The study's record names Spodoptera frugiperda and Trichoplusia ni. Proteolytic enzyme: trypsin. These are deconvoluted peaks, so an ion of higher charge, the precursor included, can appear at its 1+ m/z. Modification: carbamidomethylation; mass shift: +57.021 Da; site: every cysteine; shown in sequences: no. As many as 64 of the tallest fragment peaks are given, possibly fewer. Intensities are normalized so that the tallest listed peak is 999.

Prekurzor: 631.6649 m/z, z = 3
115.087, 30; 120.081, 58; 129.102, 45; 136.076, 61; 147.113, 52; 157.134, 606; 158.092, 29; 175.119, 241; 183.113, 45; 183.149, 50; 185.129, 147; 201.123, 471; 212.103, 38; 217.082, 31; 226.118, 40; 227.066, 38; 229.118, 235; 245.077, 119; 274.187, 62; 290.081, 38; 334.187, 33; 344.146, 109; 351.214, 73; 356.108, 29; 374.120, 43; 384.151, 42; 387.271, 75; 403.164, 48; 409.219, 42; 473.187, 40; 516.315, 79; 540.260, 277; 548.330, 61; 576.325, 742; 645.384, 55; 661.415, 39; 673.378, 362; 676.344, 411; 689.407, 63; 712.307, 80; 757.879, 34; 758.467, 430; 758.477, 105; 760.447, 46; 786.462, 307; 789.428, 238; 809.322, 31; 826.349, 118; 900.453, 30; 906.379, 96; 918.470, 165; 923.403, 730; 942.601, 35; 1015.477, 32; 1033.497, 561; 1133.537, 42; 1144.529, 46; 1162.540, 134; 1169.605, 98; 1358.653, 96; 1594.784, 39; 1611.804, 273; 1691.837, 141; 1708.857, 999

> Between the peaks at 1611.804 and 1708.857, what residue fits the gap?
Subtraction gives 97.053, which matches the residue mass of proline (P) (97.053).

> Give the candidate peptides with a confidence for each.
ALPPRPQPLPNGDMFSR
Reliability: 99%

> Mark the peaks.
immonium F 120.081, a2+ 157.134, y1-NH3+ 158.092, y1+ 175.119, b2+ 185.129, int PN 212.103, int PQ 226.118, int PPR 351.214, int PNGD 384.151, y3+ 409.219, y4+ 540.260, int PPRPQ 576.325, int PPRPQP 673.378, int PRPQPL 689.407, y6+ 712.307, y13++ 757.879, b7+ 760.447, y7-NH3+ 809.322, y7+ 826.349, y8-NH3+ 906.379, y8+ 923.403, y10+ 1133.537, y12+ 1358.653, y14-NH3+ 1594.784, y14+ 1611.804, y15-NH3+ 1691.837, y15+ 1708.857